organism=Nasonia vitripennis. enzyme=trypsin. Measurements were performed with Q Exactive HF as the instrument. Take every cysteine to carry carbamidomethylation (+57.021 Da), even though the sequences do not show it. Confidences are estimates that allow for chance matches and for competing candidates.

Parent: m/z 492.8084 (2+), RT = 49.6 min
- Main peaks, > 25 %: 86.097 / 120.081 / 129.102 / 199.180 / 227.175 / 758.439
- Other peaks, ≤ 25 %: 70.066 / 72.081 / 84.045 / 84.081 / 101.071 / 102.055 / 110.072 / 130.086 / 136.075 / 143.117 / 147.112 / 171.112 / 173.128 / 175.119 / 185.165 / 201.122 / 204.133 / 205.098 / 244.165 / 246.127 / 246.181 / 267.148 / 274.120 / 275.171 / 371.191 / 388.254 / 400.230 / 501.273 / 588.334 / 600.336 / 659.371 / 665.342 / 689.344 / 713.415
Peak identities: 72.081 imm V; 84.045 imm E-H2O; 84.081 imm K-NH3; 86.097 imm L/I; 102.055 imm E; 129.102 y1-H2O; 130.086 y1-NH3; 143.117 int. VA-CO; 147.112 y1; 171.112 int. VA; 199.180 a2; 204.133 y2; 227.175 b2; 275.171 y3; 371.191 int. VAAE; 388.254 y4; 588.334 y6; 659.371 y7; 758.439 y8
Assignment: LIVAAEIAGK
Certainty: 0.99
Mods: none | Elemental formula: C45H81N11O13 | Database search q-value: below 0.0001 | Precursor neutral mass: 983.602 Da | Residues the ladder does not order: A5-E6